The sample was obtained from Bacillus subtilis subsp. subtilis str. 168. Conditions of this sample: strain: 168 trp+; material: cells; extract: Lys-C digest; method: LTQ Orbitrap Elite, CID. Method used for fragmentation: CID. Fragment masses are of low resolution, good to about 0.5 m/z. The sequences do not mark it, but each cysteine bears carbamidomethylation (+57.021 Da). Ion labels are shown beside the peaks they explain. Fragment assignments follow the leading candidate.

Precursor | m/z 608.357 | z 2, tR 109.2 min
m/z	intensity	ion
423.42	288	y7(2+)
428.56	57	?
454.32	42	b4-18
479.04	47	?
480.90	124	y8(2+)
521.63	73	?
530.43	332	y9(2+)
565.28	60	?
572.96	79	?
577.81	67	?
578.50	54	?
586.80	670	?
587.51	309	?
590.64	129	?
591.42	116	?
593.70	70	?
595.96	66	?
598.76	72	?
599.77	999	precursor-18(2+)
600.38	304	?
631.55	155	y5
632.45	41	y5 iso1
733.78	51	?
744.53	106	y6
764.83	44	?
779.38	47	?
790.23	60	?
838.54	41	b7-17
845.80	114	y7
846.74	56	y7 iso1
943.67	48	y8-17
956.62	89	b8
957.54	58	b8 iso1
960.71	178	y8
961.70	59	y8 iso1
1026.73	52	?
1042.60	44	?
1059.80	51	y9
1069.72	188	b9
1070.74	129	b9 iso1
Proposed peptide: (carb)-IVDTLNRTLK [probable, 85%] or other [outside chance, 15%]
Mods: carbamylation on the N-terminus
Chemical formula: C52H94N16O17
Matched intensity: 56%
Protein match: Uncharacterized protein YpmA (ypmA, P54395)
Residues: 22-31
Protein's organism: Bacillus subtilis
Residues the ladder does not order: N6-T8